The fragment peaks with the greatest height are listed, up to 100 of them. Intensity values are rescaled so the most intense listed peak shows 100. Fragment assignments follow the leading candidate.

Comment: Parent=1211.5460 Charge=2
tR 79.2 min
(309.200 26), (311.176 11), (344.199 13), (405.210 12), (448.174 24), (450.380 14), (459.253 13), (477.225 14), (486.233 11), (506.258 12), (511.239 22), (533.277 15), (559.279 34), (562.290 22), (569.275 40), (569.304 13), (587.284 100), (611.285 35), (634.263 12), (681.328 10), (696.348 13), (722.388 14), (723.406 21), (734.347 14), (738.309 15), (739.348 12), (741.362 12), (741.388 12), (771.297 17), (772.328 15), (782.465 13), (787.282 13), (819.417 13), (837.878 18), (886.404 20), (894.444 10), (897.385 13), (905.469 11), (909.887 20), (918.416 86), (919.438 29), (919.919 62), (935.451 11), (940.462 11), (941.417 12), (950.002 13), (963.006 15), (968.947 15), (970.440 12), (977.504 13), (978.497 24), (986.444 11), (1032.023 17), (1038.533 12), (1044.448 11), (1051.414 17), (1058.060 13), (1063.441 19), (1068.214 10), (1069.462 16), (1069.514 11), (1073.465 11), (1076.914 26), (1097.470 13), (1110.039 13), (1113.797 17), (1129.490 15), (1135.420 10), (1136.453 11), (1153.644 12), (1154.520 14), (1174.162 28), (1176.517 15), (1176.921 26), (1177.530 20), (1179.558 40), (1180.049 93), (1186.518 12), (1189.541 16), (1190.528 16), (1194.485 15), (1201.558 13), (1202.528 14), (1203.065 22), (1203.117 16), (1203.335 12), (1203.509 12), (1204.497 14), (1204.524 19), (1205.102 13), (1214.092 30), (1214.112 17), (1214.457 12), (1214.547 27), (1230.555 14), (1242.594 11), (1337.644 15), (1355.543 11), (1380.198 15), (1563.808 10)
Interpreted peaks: y5 734.347 | y8 +AEY 1097.470 | y14++ 918.416 | y15++ +T 968.947 | b4 486.233 | b5 +T 587.284 | y14-NH3++ 909.887 | b5-H2O 569.275 | b10-H2O 1179.558 | p-H2O++ 1202.528
Top candidate: [-17.0265]-QFNLTPPIC[+71.0371]EQAEYHM[+15.9949]FQR (confidence 60%)

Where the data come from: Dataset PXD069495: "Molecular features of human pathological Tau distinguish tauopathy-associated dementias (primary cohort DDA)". This one is from Homo sapiens. The sample: material: cerebral cortex; clinical group: chronic traumatic encephalopathy; extract: sarkosyl-insoluble fraction. Proteolytic enzyme: trypsin. Which instrument? timsTOF Pro.